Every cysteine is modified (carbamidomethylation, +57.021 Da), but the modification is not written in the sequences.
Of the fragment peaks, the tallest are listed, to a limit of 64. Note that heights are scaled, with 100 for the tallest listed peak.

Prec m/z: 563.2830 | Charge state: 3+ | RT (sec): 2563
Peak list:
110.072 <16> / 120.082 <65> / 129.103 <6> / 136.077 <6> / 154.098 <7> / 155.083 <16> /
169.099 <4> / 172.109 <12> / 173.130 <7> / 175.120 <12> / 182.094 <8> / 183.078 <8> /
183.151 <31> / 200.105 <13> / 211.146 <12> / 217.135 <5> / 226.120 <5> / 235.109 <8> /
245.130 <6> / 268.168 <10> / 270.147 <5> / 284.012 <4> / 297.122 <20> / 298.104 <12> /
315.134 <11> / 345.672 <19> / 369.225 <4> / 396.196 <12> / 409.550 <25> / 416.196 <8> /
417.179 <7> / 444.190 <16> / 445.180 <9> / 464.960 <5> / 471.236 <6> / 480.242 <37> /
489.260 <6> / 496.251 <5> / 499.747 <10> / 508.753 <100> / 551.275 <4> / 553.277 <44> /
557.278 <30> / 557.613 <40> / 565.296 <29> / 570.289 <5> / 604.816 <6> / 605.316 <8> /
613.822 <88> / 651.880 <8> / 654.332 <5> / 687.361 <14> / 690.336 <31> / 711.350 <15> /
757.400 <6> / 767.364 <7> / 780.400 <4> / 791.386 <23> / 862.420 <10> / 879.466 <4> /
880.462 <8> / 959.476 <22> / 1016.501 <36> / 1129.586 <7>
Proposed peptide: QADFPLGPATHGGTYR, 99%
Formula: C75H110N22O23
Calculated mass: 1686.8114 Da
Precursor mass error: +9.3 ppm
Share of listed intensity explained: 86%
Bond coverage: 12 of 15
Neutral mass: 1686.827 Da
Fragment assignments: 175.120 [y1], 496.251 [y4], 553.277 [y5], 690.336 [y6], 345.672 [y6++], 791.386 [y7], 396.196 [y7++], 862.420 [y8], 959.476 [y9], 480.242 [y9++], 1016.501 [y10], 508.753 [y10++], 1129.586 [y11], 565.296 [y11++], 613.822 [y12++], 687.361 [y13++], 200.105 [b2], 315.134 [b3], 471.236 [y9-H2O++], 499.747 [y10-H2O++], 604.816 [y12-H2O++], 182.094 [b2-H2O], 183.078 [b2-NH3], 297.122 [b3-H2O], 298.104 [b3-NH3], 444.190 [b4-H2O], 445.180 [b4-NH3], 654.332 [b6-H2O], 711.350 [b7-H2O], 172.109 [a2], 557.278 [p-H2O+++], 155.083 [internal GP], 169.099 [internal PA], 183.151 [internal PL-CO], 211.146 [internal PL], 217.135 [internal FP-CO], 226.120 [internal GPA], 245.130 [internal FP], 268.168 [internal PLG], 270.147 [internal PAT], 110.072 [immonium H], 120.082 [immonium F], 136.077 [immonium Y], 557.613 [p-H2O+++ isotope]

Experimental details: The sample analysed here came from Homo sapiens. Ions fragmented via HCD.